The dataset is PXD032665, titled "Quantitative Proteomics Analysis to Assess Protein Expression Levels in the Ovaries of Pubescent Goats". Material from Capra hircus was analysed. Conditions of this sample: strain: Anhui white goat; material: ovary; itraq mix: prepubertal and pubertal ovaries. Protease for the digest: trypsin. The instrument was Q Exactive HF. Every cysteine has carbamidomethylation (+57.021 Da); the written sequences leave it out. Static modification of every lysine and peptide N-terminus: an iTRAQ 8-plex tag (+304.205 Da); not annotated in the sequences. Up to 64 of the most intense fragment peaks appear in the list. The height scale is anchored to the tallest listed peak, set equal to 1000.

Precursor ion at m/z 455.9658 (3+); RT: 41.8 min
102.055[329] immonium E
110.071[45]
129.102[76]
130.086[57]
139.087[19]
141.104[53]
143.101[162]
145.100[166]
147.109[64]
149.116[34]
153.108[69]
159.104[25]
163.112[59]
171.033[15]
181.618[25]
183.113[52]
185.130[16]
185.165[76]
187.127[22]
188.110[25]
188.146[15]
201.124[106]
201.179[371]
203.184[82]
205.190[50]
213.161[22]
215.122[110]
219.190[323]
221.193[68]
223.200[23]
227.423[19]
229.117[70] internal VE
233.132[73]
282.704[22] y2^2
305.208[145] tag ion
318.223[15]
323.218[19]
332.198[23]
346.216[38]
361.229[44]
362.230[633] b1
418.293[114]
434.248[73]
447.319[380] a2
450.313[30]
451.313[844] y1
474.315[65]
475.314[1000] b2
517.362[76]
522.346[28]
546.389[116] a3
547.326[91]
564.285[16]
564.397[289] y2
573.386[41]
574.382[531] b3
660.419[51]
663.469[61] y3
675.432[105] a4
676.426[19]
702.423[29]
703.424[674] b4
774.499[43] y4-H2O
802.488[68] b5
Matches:
  GIVEVLK | favoured
  GLVEVIK | outside chance
I/L variants: identical fragment masses.